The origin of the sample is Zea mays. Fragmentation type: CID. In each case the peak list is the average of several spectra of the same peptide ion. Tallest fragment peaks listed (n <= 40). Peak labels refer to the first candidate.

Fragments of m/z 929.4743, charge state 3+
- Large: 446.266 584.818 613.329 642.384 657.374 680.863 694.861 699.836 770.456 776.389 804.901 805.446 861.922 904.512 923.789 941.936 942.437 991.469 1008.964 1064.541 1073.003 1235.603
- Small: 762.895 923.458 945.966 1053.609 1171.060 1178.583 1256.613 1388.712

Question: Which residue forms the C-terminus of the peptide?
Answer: Arginine, written R.

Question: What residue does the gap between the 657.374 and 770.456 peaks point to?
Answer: Difference 113.082, in line with leucine or isoleucine (L/I) (residue mass 113.084).

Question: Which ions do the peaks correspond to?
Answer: 446.266 = y4, 584.818 = b11 2+, 613.329 = b12 2+, 642.384 = y6, 657.374 = b6, 694.861 = b13 2+, 699.836 = y12 2+, 770.456 = b7, 776.389 = b14 2+, 804.901 = b15 2+, 805.446 = y7, 861.922 = b16 2+, 904.512 = y8, 923.458 = precursor-H2O 3+, 923.789 = precursor-NH3 3+, 941.936 = b17 2+, 942.437 = b17 2+ iso1, 991.469 = b18 2+, 1008.964 = y18 2+, 1053.609 = b10, 1064.541 = y9, 1073.003 = b19 2+, 1171.060 = b21 2+, 1178.583 = y10, 1235.603 = y11, 1388.712 = b13

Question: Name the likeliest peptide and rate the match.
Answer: {"HLLHGVLPSVDGYYGNC(cam)VYPVGITR": "almost certain, 99%"}

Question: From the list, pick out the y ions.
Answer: y4, y6, y7, y8, y9, y10, y11, y12 and y18.

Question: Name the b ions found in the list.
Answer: b6, b7, b10, b11, b12, b13, b14, b15, b16, b17, b18, b19 and b21.